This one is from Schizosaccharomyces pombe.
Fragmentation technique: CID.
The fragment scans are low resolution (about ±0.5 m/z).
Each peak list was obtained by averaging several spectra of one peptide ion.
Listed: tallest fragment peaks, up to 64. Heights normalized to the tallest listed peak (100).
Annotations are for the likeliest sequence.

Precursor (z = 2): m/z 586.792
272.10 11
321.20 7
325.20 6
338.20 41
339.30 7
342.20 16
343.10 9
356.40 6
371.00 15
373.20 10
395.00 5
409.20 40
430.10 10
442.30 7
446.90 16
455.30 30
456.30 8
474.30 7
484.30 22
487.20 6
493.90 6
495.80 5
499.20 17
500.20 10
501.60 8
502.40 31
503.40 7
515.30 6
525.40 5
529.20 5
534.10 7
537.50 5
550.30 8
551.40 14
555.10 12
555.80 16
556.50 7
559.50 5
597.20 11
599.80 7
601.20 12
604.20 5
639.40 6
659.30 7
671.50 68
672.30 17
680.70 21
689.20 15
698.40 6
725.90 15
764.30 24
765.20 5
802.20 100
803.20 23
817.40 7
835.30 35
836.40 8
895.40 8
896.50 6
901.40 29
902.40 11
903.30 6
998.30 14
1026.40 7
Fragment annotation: 338.20 y2 +YR, 409.20 y3 +A, 671.50 y5 +VY, 802.20 y6 +M, 901.40 y7 +V, 272.10 b3 +GDV, 371.00 b4 +V, 502.40 b5 +M, 601.20 b6 +V, 764.30 b7 +Y, 835.30 b8 +A, 998.30 b9 +Y, 321.20 y2-NH3, 555.10 y4-NH3, 484.30 b5-H2O, 817.40 b8-H2O, 503.40 b5 13C, 765.20 b7 13C, 803.20 y6 13C, 836.40 b8 13C, 902.40 y7 13C
Best candidate: GDVVMVYAYR
Confidence: 0.99
Molecular formula: C53H81N13O15S
Calculated monoisotopic mass: 1171.5696 Da
From protein: L-2-aminoadipate reductase (lys1, P40976)
Residues: 337-346
Organism: Schizosaccharomyces pombe
Residues the ladder does not order: G1-V3